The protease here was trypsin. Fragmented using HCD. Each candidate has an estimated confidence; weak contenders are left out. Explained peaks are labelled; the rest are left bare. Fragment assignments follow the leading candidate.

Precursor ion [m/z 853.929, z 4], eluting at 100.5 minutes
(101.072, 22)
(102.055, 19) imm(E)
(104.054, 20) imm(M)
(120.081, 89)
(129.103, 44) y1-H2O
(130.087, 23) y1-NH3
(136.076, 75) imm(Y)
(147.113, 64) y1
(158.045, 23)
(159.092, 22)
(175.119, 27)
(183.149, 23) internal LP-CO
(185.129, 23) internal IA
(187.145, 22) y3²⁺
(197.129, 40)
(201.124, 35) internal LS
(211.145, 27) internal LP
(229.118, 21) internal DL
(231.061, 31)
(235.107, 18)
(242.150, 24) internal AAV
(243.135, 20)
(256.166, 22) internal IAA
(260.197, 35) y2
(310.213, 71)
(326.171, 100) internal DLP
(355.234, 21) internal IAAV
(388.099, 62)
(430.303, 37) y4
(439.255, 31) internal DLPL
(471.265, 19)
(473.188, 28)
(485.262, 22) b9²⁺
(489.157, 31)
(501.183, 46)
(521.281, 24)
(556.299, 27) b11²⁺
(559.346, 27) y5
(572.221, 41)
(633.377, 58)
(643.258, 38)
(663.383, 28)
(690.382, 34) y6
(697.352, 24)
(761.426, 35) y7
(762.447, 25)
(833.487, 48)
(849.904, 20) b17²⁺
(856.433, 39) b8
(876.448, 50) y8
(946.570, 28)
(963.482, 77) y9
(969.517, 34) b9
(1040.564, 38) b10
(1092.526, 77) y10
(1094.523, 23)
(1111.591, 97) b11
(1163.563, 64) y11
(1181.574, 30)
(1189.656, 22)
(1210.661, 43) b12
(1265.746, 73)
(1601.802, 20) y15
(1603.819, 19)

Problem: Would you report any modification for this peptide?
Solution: No, there is none to report.

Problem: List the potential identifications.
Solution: YLLSHGANIAAVNSDGDLPLDLAESDAMEGLLK
Estimated confidence: 99%

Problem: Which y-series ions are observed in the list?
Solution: y1, y2, y3, y4, y5, y6, y7, y8, y9, y10, y11 and y15.

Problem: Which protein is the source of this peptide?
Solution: Protein phosphatase 1 regulatory subunit 12C (PPP1R12C, Q9BZL4), residues 152 to 184.

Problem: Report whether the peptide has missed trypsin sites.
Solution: Count: 0.

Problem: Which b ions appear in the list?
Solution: b8, b9, b10, b11, b12 and b17.